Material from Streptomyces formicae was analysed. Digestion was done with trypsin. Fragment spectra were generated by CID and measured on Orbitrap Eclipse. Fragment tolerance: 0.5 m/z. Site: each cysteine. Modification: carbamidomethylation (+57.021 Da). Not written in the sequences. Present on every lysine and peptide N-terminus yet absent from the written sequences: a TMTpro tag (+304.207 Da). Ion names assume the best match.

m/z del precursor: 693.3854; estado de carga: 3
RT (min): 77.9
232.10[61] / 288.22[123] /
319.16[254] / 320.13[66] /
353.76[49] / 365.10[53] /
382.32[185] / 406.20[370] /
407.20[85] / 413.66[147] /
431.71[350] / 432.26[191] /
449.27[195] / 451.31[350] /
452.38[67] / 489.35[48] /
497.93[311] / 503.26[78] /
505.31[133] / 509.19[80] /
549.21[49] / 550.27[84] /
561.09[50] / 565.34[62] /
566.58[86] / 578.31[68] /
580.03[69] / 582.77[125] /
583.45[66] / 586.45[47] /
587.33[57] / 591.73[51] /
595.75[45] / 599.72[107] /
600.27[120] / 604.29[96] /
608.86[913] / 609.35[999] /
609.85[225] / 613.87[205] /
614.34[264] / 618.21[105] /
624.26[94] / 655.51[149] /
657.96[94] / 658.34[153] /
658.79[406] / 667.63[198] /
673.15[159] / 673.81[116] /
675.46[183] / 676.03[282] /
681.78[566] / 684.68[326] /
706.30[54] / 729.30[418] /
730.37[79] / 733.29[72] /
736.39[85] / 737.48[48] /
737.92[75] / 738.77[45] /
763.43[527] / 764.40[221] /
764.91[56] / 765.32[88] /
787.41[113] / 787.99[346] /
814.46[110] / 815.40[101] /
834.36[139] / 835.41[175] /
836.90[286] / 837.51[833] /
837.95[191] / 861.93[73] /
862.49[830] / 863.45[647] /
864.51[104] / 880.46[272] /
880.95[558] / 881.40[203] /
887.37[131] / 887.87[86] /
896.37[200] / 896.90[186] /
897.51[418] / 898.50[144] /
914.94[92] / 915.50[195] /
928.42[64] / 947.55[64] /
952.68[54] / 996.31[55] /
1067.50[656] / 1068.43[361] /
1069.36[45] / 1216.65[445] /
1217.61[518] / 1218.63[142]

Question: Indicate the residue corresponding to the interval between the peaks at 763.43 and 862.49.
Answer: It works out to 99.06, which fits valine (V) (residue mass 99.07).

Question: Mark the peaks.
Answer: 232.10: y2 +GR; 319.16: y3 +S; 406.20: y4 +S; 505.31: y5 +V; 604.29: y6 +V; 733.29: y7 +E; 834.36: y8 +T; 947.55: y9 +I; 1216.65: y12 +PAT; 608.86: y12(2+); 658.79: y13(2+) +V; 578.31: b3 +TTA; 763.43: b6 +AGG; 862.49: b7 +V; 566.58: b10(2+) +PAT; 737.92: b13(2+) +ITE; 787.41: b14(2+) +V; 880.95: b16(2+) +VS; 952.68: b18(2+) +SG; 587.33: y6-NH3; 489.35: b2-H2O; 613.87: b11-H2O(2+); 550.27: a3; 836.90: y18(2+) or b15(2+); 407.20: y4 iso1; 764.40: b6 iso1

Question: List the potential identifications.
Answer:
#1 TTAAGGVPATITEVVSSGR, probability 99%

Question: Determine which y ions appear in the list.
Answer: y2, y3, y4, y5, y6, y7, y8, y9, y12 and y13.

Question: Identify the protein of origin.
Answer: Zinc ABC transporter, ATP-binding protein ZnuC (KY5_2611, A0A291Q7F4), residues 91 to 109.

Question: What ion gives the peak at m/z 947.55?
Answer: Ion y9 is the peak at m/z 947.55: the last 9 residues (ITEVVSSGR), charge 1+.